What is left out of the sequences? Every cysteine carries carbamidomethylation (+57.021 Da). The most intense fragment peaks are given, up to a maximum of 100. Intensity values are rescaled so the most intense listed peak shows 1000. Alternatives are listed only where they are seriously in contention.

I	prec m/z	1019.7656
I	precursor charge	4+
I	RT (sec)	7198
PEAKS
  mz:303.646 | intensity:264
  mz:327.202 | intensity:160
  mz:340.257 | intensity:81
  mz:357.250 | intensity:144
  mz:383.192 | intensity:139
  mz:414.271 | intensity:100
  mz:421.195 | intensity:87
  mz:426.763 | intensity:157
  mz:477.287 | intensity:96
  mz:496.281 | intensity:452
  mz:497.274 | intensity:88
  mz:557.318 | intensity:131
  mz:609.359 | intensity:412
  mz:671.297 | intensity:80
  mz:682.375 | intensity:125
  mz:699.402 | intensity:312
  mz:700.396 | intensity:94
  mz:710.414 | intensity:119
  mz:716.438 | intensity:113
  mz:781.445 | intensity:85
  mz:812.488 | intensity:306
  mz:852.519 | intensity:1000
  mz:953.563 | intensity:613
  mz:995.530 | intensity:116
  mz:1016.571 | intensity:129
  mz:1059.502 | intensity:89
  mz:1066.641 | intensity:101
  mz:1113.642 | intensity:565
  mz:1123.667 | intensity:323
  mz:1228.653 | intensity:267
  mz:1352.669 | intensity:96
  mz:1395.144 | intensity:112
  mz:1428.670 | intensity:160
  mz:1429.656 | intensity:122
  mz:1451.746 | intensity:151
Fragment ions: {"y3 +IPK": 357.25, "y8": 852.52, "y8++": 426.76, "y9 +T": 953.56, "y9++": 477.29, "y10 +I": 1066.64, "y11 +G": 1123.67, "b11": 995.53, "b14 +EDI": 1352.67, "b15 +V": 1451.75, "b28-NH3++": 1395.14, "int. III": 340.26, "int. PGDI": 383.19, "int. PGDIII": 609.36, "int. PKVEDI": 682.38}
Match: GNNGGASLPKVEDIVFDGGFADKTEAESFGITPGDIIIPK
Confidence in the match: possible
Observed mass: 4075.033 Da

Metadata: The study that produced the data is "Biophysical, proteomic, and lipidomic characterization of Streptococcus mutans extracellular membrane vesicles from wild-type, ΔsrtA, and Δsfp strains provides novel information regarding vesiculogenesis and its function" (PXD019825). The sample analysed here came from Streptococcus mutans serotype C. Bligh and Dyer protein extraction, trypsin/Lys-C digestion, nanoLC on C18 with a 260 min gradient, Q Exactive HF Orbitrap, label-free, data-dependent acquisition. Enzymatic digestion was performed using trypsin. Instrument | Q Exactive HF.